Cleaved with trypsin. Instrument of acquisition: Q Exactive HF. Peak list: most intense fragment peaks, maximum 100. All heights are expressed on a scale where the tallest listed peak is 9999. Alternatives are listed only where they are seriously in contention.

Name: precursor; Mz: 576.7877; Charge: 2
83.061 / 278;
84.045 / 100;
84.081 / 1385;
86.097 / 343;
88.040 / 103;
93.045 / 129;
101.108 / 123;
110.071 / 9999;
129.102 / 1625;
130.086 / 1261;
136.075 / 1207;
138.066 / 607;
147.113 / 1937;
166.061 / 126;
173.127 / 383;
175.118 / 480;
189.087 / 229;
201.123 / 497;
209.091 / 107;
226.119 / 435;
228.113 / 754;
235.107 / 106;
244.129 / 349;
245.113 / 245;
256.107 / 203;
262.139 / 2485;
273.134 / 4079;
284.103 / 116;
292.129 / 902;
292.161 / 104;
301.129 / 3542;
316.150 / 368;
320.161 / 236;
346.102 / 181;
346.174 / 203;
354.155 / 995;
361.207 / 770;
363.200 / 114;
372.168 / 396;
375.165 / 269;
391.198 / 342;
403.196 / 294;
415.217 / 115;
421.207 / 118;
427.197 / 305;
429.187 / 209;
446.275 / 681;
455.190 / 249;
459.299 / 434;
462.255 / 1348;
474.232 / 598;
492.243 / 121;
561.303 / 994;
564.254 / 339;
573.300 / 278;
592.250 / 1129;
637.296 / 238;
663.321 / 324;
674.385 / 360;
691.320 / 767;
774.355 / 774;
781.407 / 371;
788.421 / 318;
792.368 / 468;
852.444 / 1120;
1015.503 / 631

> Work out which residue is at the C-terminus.
That is lysine (K).

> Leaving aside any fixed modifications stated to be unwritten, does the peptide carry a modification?
No, there is none to report.

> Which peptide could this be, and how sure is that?
1. HYAGYVTVDK, 99%

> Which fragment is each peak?
* 147.11 = y(1)
* 262.14 = y(2)
* 361.21 = y(3)
* 462.26 = y(4)
* 781.41 = y(7)
* 852.44 = y(8)
* 1015.50 = y(9)
* 301.13 = b(2)
* 372.17 = b(3)
* 429.19 = b(4)
* 592.25 = b(5)
* 691.32 = b(6)
* 792.37 = b(7)
* 129.10 = y(1)-18
* 130.09 = y(1)-17
* 244.13 = y(2)-18
* 245.11 = y(2)-17
* 354.16 = b(3)-18
* 774.36 = b(7)-18
* 273.13 = a(2)
* 564.25 = a(5)
* 663.32 = a(6)
* 173.13 = internal VT-28
* 201.12 = internal VT
* 235.11 = internal YA
* 292.13 = internal YAG
* 316.15 = internal TVD
* 320.16 = internal GYV
* 391.20 = internal AGYV
* 415.22 = internal VTVD
* 421.21 = internal GYVT
* 455.19 = internal YAGY
* 84.08 = imm. K-17
* 88.04 = imm. D
* 101.11 = imm. K
* 110.07 = imm. H
* 136.08 = imm. Y

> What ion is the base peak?
At m/z 110.071 the ion is imm. H, which denotes the immonium ion of histidine.

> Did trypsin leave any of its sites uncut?
There are none.